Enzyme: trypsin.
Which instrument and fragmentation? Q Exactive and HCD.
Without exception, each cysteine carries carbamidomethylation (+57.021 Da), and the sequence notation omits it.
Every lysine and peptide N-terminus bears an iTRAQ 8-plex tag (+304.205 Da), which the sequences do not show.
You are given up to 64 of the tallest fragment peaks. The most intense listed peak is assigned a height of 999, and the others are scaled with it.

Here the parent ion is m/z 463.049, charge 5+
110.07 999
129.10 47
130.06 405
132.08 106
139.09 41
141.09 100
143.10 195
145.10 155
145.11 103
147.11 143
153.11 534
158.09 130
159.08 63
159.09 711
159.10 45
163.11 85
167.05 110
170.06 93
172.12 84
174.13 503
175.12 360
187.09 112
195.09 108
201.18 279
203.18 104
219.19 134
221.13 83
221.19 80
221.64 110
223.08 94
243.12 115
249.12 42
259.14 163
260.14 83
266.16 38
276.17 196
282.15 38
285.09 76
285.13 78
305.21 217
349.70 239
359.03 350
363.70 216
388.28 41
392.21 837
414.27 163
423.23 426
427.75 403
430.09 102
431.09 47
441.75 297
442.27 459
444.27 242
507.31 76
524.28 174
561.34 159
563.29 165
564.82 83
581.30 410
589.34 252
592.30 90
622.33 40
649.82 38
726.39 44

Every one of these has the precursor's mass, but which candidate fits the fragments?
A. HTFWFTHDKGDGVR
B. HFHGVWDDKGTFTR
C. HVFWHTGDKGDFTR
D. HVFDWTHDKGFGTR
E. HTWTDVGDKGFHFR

Candidate B. Count the b and y ions that match: 3 for A, 17 for B, 5 for C, 4 for D and 4 for E.

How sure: very strong, 99%
Ion assignments: 110.07 = imm H, 158.09 = y1-17, 159.08 = int GT, 159.09 = imm W, 175.12 = y1, 195.09 = int HG, 221.13 = int TF-28, 221.64 = b1^2+, 249.12 = int TF, 259.14 = y2-17, 276.17 = y2, 282.15 = y5-18^2+, 285.13 = int FH, 305.21 = whole tag, 363.70 = b3^2+, 392.21 = b4^2+, 414.27 = a1, 423.23 = y3, 441.75 = b5^2+, 442.27 = b1, 507.31 = y6^2+, 524.28 = y4, 561.34 = a2, 563.29 = y5-18, 564.82 = y7^2+, 581.30 = y5, 589.34 = b2, 592.30 = b7^2+, 622.33 = y8^2+, 649.82 = b8^2+, 726.39 = b3